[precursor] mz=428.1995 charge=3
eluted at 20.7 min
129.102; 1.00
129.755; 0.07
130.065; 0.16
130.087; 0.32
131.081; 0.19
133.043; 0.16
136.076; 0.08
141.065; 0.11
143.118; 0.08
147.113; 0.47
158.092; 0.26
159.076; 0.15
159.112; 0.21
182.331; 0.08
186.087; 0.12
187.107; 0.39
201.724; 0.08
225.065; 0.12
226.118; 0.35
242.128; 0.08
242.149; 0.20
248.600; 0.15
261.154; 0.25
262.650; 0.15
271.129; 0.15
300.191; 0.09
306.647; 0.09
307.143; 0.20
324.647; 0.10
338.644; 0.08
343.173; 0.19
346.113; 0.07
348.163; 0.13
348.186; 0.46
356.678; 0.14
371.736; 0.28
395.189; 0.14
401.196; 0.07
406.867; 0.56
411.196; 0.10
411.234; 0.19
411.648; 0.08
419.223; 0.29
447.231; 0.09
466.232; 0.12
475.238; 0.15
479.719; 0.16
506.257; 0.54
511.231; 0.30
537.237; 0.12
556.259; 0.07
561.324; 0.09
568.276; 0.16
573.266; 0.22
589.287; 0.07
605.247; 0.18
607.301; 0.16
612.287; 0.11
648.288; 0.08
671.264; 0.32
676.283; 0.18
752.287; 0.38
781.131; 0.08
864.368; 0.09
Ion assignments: 147.113 = y1 | 261.154 = y2 | 131.081 = y2²⁺ | 348.186 = y3 | 419.223 = y4 | 506.257 = y5 | 607.301 = y6 | 475.238 = y9²⁺ | 568.276 = y10²⁺ | 605.247 = b4 | 676.283 = b5 | 338.644 = b5²⁺ | 864.368 = b7 | 129.102 = y1-H2O | 130.087 = y1-NH3 | 589.287 = y6-H2O | 466.232 = y9-H2O²⁺ | 612.287 = b5-CH4SO | 648.288 = a5 | 406.867 = precursor-CH4SO³⁺ | 343.173 = int. RDA
First choice: M[Oxidation]WRDATSASNK (confident)
Error: -0.4 ppm
Backbone bonds with an ion: 9 of 10
Source protein: Coatomer subunit beta' (LOC113504086, A0A7E5WNS7)
Residues whose order the peaks leave open: R3-D4

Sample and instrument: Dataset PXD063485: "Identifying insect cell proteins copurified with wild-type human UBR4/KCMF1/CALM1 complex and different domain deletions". Source species: Trichoplusia ni. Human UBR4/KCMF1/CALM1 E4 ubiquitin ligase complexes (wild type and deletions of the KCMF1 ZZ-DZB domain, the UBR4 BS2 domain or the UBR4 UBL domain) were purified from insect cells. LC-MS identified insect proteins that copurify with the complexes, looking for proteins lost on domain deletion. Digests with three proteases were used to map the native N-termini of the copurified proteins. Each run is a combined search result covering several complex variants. Recorded for this sample: strain: High Five cells; material: purified recombinant human UBR4/KCMF1/CALM1 complex with copurified insect proteins; extract: HisTrap affinity and size-exclusion purification. The enzyme used for digestion was trypsin. MS instrument: Orbitrap Exploris 480 | fragmentation: HCD.